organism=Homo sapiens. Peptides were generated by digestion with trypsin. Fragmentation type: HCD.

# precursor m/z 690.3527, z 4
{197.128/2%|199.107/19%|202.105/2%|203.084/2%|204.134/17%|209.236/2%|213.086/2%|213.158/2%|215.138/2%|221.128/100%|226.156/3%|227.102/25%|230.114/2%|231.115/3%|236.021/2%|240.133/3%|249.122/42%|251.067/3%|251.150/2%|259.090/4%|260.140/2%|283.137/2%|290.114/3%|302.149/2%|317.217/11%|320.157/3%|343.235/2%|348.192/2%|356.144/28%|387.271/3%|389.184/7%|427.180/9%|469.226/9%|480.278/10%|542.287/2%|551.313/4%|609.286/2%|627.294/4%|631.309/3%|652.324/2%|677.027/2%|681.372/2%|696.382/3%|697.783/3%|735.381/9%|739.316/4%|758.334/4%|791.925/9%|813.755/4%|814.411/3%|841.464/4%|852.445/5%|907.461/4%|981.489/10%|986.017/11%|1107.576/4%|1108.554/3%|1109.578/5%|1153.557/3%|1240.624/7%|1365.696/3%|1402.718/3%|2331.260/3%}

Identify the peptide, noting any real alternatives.
TFAPEEISAMVLTKMKETAEAYLGK, probability 99%

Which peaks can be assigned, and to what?
| m/z | ion |
|---|---|
| 197.128 | internal-LT-H2O |
| 199.107 | internal-PE-CO |
| 203.084 | internal-AM |
| 204.134 | y2 |
| 213.158 | internal-VL |
| 215.138 | internal-LT |
| 221.128 | a2 |
| 227.102 | internal-PE |
| 231.115 | b2-H2O |
| 249.122 | b2 |
| 259.090 | internal-EE |
| 260.140 | internal-KM |
| 290.114 | internal-SAM |
| 302.149 | b3-H2O |
| 317.217 | y3 |
| 320.157 | b3 |
| 343.235 | internal-LTK |
| 348.192 | internal-AYL |
| 356.144 | internal-PEE |
| 389.184 | internal-MKE |
| 427.180 | internal-APEE |
| 469.226 | internal-PEEI |
| 480.278 | y4 |
| 551.313 | y5 |
| 627.294 | internal-PEEISA |
| 735.381 | y13^2+ |
| 791.925 | y14^2+ |
| 813.755 | y22^3+ |
| 841.464 | y15^2+ |
| 852.445 | y8 |
| 981.489 | y9 |
| 986.017 | y18^2+ |
| 1109.578 | y10 |
| 1240.624 | y11 |

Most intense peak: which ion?
m/z 221.128 represents a2, namely the first 2 residues (TF), charge 1+, minus CO.

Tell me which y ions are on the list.
y2, y3, y4, y5, y8, y9, y10, y11, y13, y14, y15, y18 and y22.

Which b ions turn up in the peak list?
b2 and b3.

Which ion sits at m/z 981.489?
At m/z 981.489 the ion is y9, which denotes the last 9 residues (ETAEAYLGK), charge 1+.